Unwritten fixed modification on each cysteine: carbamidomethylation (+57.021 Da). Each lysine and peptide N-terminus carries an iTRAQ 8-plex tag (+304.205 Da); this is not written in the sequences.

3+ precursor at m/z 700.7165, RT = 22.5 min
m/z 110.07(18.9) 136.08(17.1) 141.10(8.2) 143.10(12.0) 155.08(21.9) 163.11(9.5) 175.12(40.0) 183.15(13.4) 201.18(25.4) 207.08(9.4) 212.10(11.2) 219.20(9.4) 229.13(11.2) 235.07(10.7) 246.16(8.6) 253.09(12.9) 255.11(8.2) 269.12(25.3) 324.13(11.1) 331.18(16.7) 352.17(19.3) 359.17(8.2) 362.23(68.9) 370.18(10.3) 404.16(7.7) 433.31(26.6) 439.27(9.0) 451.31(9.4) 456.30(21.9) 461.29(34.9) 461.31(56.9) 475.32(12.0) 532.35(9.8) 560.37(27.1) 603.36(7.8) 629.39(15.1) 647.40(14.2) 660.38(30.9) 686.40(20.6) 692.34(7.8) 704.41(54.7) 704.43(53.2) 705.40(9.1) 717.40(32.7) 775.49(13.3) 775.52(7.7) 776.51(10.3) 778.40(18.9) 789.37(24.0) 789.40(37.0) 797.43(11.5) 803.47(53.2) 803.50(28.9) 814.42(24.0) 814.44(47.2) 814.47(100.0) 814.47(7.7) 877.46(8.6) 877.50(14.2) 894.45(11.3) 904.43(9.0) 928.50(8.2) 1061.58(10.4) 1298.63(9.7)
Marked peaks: y1 175.12; y4 456.30; y5 603.36; y6 660.38; y7 717.40; y8 814.47; y9 928.50; b1 362.23; b2 461.31; b3 560.37; b4 647.40; b5 704.43; b6 803.50; y2-NH3 229.13; y4-NH3 439.27; y8-NH3 797.43; b4-H2O 629.39; a2 433.31; internal-NP 212.10; internal-PGN 269.12; internal-PGGF 359.17
Interpretation: GVVSGVPGNTNPGGFPIAR [99%]
Modifications: only the fixed ones
Theoretical neutral mass: 2099.1430 Da
Mass error: -7.3 ppm
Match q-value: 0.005
Order taken from the database: P7-T10, P16-A18

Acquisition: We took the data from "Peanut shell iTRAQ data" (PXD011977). The sample originates from Arachis hypogaea. Sample conditions: run type: fraction series; material: shell; extract: high-pH reversed-phase peptide fraction; itraq channels: mixed treatment conditions. Proteins were cut into peptides with trypsin. The peptides were measured on TripleTOF 5600.